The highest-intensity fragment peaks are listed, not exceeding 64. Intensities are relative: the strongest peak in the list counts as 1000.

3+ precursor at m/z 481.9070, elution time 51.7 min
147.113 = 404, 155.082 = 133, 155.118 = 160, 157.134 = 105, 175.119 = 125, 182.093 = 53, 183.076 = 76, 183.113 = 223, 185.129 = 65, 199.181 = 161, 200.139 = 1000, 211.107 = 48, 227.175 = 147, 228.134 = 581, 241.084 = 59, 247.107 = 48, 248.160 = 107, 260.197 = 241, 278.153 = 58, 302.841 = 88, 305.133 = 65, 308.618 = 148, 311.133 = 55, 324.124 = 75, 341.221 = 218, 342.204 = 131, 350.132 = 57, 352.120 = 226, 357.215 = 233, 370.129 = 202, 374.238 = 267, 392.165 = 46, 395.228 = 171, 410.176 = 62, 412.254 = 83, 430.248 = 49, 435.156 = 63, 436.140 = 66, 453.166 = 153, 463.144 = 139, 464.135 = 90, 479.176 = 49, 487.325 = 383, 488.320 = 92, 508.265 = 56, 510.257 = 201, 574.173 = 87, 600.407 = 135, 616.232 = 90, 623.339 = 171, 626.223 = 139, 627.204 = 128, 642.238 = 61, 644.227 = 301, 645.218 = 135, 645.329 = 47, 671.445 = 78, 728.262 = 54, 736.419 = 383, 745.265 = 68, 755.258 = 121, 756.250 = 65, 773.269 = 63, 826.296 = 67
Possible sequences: {"QAQEYEALLNIK + an aluminium ion in place of three protons (+23.958 Da) (site open)": 0.90}
Source protein: Keratin, type I cytoskeletal 18 (KRT18, P05783) | Species: Homo sapiens | Observed mass: 1442.699 Da
Matched peaks: 147.11 (y1), 182.09 (b2-H2O), 183.08 (b2-NH3), 260.20 (y2), 311.13 (b3-NH3), 341.22 (int(LLN)), 357.22 (y3-NH3), 374.24 (y3), 412.25 (int(ALLN)), 464.14 (b4-NH3), 487.33 (y4), 574.17 (int(QE[Cation:Al]YE)), 600.41 (y5), 616.23 (a5), 627.20 (b5-NH3), 644.23 (b5), 671.45 (y6), 755.26 (b6-H2O), 773.27 (b6), 826.30 (b7-H2O)

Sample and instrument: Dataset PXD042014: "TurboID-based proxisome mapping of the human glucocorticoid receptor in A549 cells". Organism of origin: Homo sapiens. Experimental condition: strain: A549; material: cells; extract: streptavidin pull-down of biotinylated proteins. Proteolytic enzyme: trypsin. The instrument in this experiment was Q Exactive HF; ions were fragmented by HCD.